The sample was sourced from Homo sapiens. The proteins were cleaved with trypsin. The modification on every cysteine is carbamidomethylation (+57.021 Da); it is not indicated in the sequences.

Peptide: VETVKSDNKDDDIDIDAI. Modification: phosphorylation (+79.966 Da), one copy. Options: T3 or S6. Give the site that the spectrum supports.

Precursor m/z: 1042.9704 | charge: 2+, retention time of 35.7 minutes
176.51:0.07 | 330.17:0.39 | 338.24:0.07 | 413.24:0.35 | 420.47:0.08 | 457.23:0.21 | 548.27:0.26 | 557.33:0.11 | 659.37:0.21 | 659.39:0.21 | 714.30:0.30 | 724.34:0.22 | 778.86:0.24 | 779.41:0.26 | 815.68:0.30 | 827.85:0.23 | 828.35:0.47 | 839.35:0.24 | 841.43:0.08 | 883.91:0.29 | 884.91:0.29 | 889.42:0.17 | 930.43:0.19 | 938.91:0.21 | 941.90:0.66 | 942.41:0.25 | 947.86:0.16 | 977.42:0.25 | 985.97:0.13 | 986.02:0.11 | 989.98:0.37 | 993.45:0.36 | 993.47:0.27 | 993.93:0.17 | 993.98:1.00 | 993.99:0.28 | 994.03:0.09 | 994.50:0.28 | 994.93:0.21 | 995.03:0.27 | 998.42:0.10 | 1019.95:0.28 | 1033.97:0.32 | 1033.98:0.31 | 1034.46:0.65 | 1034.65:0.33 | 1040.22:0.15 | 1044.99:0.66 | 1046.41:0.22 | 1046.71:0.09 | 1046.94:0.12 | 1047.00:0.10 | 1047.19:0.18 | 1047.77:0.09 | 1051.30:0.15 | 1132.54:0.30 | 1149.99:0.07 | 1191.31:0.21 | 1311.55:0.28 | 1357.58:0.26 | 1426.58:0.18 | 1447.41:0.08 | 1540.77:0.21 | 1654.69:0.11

ion(s): b3 at 330.17 and b5 at 557.33 | fits: S6 | does not fit: T3. Site = S6; peptide = VETVKS(+79.97)DNKDDDIDIDAI.

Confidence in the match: 99%
Fragment annotation: {"993.98": "precursor-H3PO4^2", "941.90": "b16^2", "1034.46": "precursor-NH3^2", "330.17": "b3", "413.24": "y4-H2O", "1033.97": "precursor-H2O^2", "1132.54": "y10", "1311.55": "b11", "977.42": "b17^2", "839.35": "b7", "778.86": "b14-H3PO4^2", "827.85": "b14^2", "457.23": "int DIDI", "659.37": "y6", "1426.58": "b12", "889.42": "y8", "557.33": "b5", "1654.69": "b14"}